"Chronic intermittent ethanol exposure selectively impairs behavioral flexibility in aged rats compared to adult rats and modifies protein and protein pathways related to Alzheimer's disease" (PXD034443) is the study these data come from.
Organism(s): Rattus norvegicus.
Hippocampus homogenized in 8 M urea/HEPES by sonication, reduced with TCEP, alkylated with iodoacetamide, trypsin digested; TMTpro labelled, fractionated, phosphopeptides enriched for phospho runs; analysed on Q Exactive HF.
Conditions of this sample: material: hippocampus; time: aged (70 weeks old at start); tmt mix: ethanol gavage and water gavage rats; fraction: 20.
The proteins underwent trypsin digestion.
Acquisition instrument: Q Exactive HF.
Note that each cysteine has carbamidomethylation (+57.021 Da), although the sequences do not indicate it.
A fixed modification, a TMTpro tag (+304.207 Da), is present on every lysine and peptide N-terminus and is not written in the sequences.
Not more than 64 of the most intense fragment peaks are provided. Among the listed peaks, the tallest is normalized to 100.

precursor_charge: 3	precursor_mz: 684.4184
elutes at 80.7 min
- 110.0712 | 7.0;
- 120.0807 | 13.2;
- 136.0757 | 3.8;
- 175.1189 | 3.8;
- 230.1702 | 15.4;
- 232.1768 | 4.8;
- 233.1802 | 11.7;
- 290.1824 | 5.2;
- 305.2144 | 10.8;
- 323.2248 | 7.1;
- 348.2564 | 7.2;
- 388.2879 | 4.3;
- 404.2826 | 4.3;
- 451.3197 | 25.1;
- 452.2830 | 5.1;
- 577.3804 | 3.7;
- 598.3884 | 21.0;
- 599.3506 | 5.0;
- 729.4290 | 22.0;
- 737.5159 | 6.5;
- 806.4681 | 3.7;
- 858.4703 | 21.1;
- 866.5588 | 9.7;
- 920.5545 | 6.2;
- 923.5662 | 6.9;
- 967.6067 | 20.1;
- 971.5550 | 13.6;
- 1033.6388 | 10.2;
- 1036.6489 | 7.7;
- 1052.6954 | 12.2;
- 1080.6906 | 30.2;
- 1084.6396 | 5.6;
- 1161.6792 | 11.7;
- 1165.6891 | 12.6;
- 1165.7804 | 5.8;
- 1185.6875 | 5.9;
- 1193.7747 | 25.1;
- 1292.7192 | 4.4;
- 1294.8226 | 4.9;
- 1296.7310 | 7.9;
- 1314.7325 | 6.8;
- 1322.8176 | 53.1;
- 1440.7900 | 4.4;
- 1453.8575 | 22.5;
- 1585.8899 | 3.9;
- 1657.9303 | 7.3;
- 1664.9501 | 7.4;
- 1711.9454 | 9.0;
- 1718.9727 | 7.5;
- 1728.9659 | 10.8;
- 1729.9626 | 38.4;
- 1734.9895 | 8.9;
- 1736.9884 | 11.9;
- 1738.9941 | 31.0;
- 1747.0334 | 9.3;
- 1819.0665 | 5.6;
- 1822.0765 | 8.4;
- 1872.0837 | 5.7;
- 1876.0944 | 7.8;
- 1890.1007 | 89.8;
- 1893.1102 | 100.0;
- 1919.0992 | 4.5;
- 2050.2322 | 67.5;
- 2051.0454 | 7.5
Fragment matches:
imm(F): 120.0807
intact tag: 305.2144
y1+: 451.3197
y2+: 598.3884
y3+: 729.4290
b1+: 737.5159
y4+: 858.4703
b2+: 866.5588
b3+: 967.6067
y5+: 971.5550
a4+: 1052.6954
b4+: 1080.6906
y6+: 1084.6396
a5+: 1165.7804
y7+: 1185.6875
b5+: 1193.7747
a6+: 1294.8226
y8+: 1314.7325
b6+: 1322.8176
b7+: 1453.8575
Candidates, best first:
- KETLLEMFK (99%)
Modifications: only the fixed ones | Molecular formula: C76[13C]21H162N14[15N]6O24S | Calculated monoisotopic mass: 2050.2318 Da | Error: +0.8 ppm | Share of listed intensity explained: 36% | Backbone bonds with an ion: 8 of 8 | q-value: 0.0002 | Species: Rattus norvegicus | Measured neutral mass: 2050.233 Da | Order not shown by the fragments: none